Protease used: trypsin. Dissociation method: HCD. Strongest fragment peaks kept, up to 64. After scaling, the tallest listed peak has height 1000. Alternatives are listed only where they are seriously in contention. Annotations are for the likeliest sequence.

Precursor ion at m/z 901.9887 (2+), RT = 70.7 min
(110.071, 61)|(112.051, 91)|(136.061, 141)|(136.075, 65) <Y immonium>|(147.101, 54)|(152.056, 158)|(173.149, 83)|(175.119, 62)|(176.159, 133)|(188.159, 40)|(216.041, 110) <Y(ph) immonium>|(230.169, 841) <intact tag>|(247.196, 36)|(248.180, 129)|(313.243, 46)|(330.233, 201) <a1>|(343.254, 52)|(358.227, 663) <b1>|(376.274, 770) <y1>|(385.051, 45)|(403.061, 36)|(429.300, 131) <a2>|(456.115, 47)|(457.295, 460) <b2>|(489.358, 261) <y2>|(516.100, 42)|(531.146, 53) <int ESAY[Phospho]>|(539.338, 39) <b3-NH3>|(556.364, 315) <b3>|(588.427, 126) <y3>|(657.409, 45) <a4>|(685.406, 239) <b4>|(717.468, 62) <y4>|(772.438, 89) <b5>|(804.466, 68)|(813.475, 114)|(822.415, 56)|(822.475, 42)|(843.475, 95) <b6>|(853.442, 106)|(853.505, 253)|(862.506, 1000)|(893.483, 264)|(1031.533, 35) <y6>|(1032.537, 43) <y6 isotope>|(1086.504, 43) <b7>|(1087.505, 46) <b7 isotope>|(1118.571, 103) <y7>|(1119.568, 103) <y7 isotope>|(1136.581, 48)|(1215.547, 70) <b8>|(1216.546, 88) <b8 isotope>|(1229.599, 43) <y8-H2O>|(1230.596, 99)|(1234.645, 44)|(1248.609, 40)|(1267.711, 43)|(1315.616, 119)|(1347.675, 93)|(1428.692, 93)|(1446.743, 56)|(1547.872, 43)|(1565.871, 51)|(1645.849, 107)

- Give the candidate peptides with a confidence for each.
  [TMT6plex]-QVVESAY[Phospho]EVIK[TMT6plex]
Confidence in the match: confident

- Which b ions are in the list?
  b1, b2, b3, b4, b5, b6, b7 and b8.